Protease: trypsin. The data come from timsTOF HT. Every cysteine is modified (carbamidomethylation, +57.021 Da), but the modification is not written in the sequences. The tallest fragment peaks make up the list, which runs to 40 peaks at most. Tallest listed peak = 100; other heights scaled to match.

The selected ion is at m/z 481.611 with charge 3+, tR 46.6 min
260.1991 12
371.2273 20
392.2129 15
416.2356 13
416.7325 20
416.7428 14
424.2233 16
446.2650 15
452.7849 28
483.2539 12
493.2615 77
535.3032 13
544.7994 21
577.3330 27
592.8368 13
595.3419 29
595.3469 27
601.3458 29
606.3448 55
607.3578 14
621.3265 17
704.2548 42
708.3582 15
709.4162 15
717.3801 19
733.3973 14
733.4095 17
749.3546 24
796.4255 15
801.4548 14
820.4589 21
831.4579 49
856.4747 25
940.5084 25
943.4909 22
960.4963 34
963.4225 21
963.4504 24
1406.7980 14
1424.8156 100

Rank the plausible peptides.
1) QLLKEPQLTSSAK [almost certain, 99%]

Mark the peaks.
371.2273: internal-LKE
392.2129: y4
416.2356: y8²⁺
483.2539: internal-KEPQ
493.2615: y5
544.7994: y10²⁺
592.8368: y11-NH3²⁺
595.3469: b5-NH3
601.3458: y11²⁺
606.3448: y6
709.4162: b6
717.3801: y7-NH3
820.4589: b7-NH3
831.4579: y8
960.4963: y9